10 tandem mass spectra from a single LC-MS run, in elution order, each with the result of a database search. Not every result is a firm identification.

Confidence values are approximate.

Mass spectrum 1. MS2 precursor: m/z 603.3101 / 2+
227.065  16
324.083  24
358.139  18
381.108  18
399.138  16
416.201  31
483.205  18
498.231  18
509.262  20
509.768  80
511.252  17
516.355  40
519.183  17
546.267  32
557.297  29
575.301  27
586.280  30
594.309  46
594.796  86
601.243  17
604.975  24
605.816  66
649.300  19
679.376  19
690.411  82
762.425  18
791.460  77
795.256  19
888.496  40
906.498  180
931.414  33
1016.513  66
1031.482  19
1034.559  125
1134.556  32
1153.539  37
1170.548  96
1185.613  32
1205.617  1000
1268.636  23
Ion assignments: {"516.355": "y4", "690.411": "y6 +SS", "791.460": "y7 +T", "906.498": "y8 +D", "1034.559": "y9 +Q", "931.414": "b9", "888.496": "y8-H2O", "509.262": "y9-NH3²⁺", "594.309": "p-H2O²⁺", "594.796": "p-NH3²⁺", "1205.617": "p", "358.139": "int NQD"}
First choice: GNQDTSSQLKK
Conf.: near certain
Precursor error: +0.7 ppm
Intensity explained: 67%
Cleavages seen: 6 of 10
Neutral mass: 1204.606 Da

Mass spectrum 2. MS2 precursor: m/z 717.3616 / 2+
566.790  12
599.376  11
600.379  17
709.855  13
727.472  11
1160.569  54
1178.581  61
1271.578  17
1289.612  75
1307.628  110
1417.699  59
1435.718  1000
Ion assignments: {"599.376": "y5", "727.472": "y6 +K"}
First choice: KEC[+57.0215]C[+57.0215]EKPLLEK
Conf.: toss-up
Neutral mass: 1432.709 Da

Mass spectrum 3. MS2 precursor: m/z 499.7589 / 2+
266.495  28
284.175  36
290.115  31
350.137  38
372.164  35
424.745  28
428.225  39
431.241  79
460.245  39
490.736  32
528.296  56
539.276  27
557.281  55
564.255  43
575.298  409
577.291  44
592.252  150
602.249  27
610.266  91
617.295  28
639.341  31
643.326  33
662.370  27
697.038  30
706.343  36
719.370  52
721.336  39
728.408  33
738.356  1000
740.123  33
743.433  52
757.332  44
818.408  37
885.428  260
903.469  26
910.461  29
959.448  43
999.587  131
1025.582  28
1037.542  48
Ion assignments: {"284.175": "y2 +HK", "431.241": "y3 +F", "575.298": "y5 +GS", "738.356": "y6 +Y", "885.428": "y7 +F", "557.281": "y5-H2O", "721.336": "y6-NH3"}
First choice: LFYGSFHK
Conf.: toss-up
Not ruled out: IFYGSFHK (toss-up)
Leucine and isoleucine cannot be told apart here.
Neutral mass: 997.503 Da

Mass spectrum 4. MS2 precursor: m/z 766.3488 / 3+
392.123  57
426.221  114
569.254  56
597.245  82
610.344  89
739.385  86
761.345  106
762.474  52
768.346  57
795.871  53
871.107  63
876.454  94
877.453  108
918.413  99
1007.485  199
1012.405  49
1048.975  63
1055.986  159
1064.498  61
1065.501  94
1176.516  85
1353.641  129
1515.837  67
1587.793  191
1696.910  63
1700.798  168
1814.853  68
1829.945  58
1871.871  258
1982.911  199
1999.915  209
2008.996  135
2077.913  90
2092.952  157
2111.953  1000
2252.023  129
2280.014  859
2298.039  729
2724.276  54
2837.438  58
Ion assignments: {"426.221": "y3 +HNR", "610.344": "y5 +AL", "739.385": "y6 +E", "876.454": "y7 +H", "1007.485": "y8 +M", "1353.641": "y11 +C[+57.0215]SV", "1700.798": "y14 +IFS", "1814.853": "y15 +N", "1871.871": "y16 +G", "1999.915": "y17 +Q", "1055.986": "y18²⁺ +Q[-17.0265]", "597.245": "b5", "1982.911": "y17-NH3", "2092.952": "y18-H2O"}
First choice: WQ[-17.0265]QGNIFSC[+57.0215]SVMHEALHNR
Conf.: long shot
Not ruled out: WQQ[-17.0265]GNIFSC[+57.0215]SVMHEALHNR (long shot); WQQGN[-17.0265]IFSC[+57.0215]SVMHEALHNR (long shot)
Same sequence; the site is what is uncertain.
Neutral mass: 2296.025 Da

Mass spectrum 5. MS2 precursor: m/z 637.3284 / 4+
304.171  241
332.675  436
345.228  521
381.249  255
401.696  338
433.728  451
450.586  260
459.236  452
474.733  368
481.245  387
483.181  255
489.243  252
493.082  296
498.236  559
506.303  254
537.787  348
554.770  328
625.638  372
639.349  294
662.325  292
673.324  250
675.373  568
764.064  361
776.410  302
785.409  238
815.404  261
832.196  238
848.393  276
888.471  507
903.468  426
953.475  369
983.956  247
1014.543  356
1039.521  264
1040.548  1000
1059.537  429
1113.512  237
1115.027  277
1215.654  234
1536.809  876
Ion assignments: none
First choice: no reliable match
Neutral mass: 2545.284 Da

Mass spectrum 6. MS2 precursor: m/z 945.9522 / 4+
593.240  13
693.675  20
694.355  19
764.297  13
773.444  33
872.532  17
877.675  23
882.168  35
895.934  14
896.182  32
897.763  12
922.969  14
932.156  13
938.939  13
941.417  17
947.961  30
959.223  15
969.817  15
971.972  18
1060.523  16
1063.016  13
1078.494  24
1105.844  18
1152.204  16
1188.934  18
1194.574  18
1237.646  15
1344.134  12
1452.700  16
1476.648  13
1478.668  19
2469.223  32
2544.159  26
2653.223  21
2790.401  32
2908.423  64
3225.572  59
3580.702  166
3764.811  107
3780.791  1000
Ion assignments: {"773.444": "y7", "872.532": "y8 +V", "1237.646": "y11 +YSD", "693.675": "y18³⁺", "969.817": "y26³⁺", "3225.572": "y29 +C[+57.0215]SA", "3580.702": "y33", "895.934": "y33⁴⁺", "1476.648": "b15", "2544.159": "b24", "3780.791": "p", "896.182": "y33⁴⁺ 13C"}
First choice: SLGPNSC[+57.0215]SAN[+0.9840]GPGLYLIHGPNLYC[+57.0215]YSDVEKLNAAK
Conf.: long shot
Not ruled out: SLGPNSC[+57.0215]SANGPGLYLIHGPN[+0.9840]LYC[+57.0215]YSDVEKLNAAK (long shot); SLGPN[+0.9840]SC[+57.0215]SANGPGLYLIHGPNLYC[+57.0215]YSDVEKLNAAK (long shot)
Same sequence; the site is what is uncertain.
Neutral mass: 3779.780 Da

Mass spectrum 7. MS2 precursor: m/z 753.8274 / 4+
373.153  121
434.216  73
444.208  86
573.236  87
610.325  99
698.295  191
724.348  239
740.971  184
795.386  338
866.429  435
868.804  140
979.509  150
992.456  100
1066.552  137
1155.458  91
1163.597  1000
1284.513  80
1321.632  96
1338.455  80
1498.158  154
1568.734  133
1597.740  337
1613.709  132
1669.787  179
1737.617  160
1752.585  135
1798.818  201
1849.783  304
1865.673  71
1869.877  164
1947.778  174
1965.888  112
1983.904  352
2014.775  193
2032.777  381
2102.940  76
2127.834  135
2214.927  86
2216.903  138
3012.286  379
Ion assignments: {"724.348": "y6", "795.386": "y7 +A", "866.429": "y8 +A", "979.509": "y9 +L", "1066.552": "y10 +S", "1163.597": "y11 +P", "1597.740": "y15", "698.295": "b6", "1155.458": "b10", "1284.513": "b11 +E", "868.804": "b15²⁺", "3012.286": "p"}
First choice: SHC[+57.0215]IAEVENDEMPADLPSLAADFVESK, carrying a calcium ion in place of two protons (+37.947 Da) at an undetermined site
Conf.: toss-up
Neutral mass: 3011.280 Da

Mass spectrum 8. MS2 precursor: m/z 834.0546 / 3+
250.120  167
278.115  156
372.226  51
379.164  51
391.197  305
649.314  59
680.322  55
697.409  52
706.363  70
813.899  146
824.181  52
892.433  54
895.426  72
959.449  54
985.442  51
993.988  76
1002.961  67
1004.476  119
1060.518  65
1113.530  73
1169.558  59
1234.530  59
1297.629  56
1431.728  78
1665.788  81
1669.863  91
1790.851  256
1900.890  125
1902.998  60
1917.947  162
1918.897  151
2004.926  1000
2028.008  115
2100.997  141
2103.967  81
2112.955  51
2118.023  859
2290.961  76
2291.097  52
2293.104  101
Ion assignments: {"372.226": "y3 +QPK", "959.449": "y7", "278.115": "b2 +NY", "391.197": "b3 +I", "985.442": "b8", "1169.558": "b10 +IA", "680.322": "y5-NH3", "813.899": "y13-H2O²⁺", "2004.926": "y16-H2O", "1002.961": "y16-H2O²⁺", "250.120": "a2", "379.164": "int SQY"}
First choice: NYISQYSEIAIQMMMH[+57.0215]MQPK
Conf.: long shot
Not ruled out: NYISQYSEIAIQM[+57.0215]MMHMQPK (long shot); NYISQYSEIAIQMM[+57.0215]MHMQPK (long shot); NYISQYSEIAIQMMM[+57.0215]HMQPK (long shot)
Same sequence; the site is what is uncertain.
Neutral mass: 2499.142 Da

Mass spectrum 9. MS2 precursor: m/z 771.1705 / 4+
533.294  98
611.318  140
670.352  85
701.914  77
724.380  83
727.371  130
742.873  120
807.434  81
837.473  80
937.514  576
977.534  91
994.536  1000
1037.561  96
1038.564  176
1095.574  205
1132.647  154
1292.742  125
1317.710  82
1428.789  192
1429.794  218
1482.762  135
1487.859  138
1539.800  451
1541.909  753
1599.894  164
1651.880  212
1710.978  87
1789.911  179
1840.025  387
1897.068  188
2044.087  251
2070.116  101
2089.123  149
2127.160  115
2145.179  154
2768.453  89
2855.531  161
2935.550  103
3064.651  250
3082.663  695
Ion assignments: {"533.294": "y5", "727.371": "y6 +H[+57.0215]", "994.536": "y9 +PAV", "1095.574": "y10 +T", "1539.800": "y14", "1789.911": "y16 +HL", "2768.453": "y25", "2855.531": "y26 +S", "724.380": "b6", "837.473": "b7 +L", "1037.561": "b9 +VT", "1292.742": "b12 +LAA", "1429.794": "b13 +H", "1710.978": "b16 +LPA", "1840.025": "b17 +E", "2935.550": "b27", "1132.647": "b10-H2O", "2070.116": "b19-H2O"}
First choice: LLSHC[+57.0215]LLVTLAAHLPAEFTPAVH[+57.0215]ASLDK
Conf.: long shot
Not ruled out: LLSHC[+57.0215]LLVTLAAH[+57.0215]LPAEFTPAVHASLDK (long shot); LLSHC[+57.0215]LLVTLAAHLPAE[+57.0215]FTPAVHASLDK (long shot)
Same sequence; the site is what is uncertain.
Neutral mass: 3080.653 Da

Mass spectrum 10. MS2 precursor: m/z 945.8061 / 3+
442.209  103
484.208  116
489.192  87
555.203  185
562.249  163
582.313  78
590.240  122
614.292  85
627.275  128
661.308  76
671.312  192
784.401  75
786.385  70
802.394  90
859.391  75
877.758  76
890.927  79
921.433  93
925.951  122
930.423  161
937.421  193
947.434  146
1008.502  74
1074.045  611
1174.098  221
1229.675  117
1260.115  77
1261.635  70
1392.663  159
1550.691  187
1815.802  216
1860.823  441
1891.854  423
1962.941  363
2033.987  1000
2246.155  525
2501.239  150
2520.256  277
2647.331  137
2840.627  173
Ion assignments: {"859.391": "y7", "930.423": "y8 +A", "1392.663": "y11 +YWI", "1962.941": "y17", "2033.987": "y18 +A", "1074.045": "y19²⁺ +I", "2246.155": "y20 +V", "1174.098": "y21²⁺ +T", "1260.115": "y22²⁺ +D[+57.0215]", "2647.331": "y23 +Q", "489.192": "b4", "590.240": "b5 +T", "802.394": "b7 +VI", "1008.502": "y18-H2O²⁺", "2501.239": "y22-H2O", "671.312": "b6-H2O", "562.249": "a5"}
First choice: STQD[+57.0215]TVIALDALSAYWIASHTTEER
Conf.: long shot
Neutral mass: 2834.396 Da

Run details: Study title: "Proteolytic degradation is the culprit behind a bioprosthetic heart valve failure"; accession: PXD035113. The sample material stems from Homo sapiens. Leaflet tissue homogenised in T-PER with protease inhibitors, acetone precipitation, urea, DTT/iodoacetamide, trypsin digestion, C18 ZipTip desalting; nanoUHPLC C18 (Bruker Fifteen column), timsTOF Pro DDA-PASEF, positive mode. Protease for the digest: trypsin.